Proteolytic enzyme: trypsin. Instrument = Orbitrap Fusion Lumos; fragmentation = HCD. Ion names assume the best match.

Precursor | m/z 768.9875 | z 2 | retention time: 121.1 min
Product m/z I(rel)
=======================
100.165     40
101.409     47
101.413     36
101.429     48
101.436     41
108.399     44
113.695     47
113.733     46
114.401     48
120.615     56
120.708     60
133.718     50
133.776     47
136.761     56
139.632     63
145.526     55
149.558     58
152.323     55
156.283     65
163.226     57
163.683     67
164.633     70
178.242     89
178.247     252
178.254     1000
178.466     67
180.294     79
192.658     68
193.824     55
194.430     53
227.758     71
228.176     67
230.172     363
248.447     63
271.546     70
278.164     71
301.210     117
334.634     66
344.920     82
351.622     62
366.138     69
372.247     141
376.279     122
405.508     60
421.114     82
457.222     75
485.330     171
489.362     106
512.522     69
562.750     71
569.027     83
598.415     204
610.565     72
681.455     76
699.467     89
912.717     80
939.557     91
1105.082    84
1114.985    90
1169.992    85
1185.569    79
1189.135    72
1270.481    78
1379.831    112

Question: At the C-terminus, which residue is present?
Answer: Residue: lysine (K).

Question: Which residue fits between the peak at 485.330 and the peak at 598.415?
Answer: gap=113.085; residue=leucine or isoleucine (L/I); residue mass=113.084

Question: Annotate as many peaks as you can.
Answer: tag ion 230.172, b4 598.415, b3 485.330, b2 372.247, y1 376.279, b1 301.210, y2 489.362, y5 939.557, b5 699.467, b5-H2O 681.455

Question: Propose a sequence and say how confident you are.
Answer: [TMT6plex]-AALLTYWLK[TMT6plex]
Confidence: 0.99
Other contenders: none in contention

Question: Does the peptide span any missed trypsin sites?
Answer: None.

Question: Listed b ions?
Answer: b1, b2, b3, b4 and b5.